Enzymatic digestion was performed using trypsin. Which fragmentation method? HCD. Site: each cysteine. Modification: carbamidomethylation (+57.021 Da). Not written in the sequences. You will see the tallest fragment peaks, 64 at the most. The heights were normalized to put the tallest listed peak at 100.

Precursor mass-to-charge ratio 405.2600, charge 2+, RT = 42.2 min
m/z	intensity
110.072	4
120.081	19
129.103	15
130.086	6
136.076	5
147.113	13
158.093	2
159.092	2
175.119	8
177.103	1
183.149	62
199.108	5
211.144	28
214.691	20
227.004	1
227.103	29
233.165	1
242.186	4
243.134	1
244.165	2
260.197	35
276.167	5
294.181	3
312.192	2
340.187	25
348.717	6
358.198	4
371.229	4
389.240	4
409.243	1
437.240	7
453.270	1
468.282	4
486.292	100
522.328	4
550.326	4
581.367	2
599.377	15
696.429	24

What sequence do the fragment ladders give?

The precursor m/z of 405.2600 at charge 2+ translates to a neutral mass of 808.505 Da.

With water plus a proton (19.018) as the starting point, the y ladder from the C-terminus reads:
y1 147.113: +128.095 = K
y2 260.197: +113.084 = L/I
y3 389.240: +129.043 = E
y4 486.292: +97.052 = P
y5 599.377: +113.085 = L/I
y6 696.429: +97.052 = P
Mass difference, last y ion to MH+: 113.08 = L/I

Take a proton (1.007) as the start and read the b series from the N-terminus:
b2 211.144: +210.137 = tentatively L/I + P, order unknown
b? 550.326: +339.182 = a gap, not read here
Going from the last b ion to the whole peptide (MH+ minus water): 241.18 = tentatively K + L/I, order unknown

The match is the peptide IPLPELK. Its calculated mass is 808.506 Da. The mass differences alone cannot distinguish L from I.

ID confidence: 99%
Fragment annotation: 147.11 y1 | 260.20 y2 | 389.24 y3 | 486.29 y4 | 599.38 y5 | 696.43 y6 | 348.72 y6(2+) | 211.14 b2 | 550.33 b5 | 129.10 y1-H2O | 130.09 y1-NH3 | 242.19 y2-H2O | 371.23 y3-H2O | 468.28 y4-H2O | 581.37 y5-H2O | 183.15 a2 | 522.33 a5 | 199.11 int. PE-CO | 227.10 int. PE | 243.13 int. EL | 340.19 int. LPE | 437.24 int. PLPE | 453.27 int. LPEL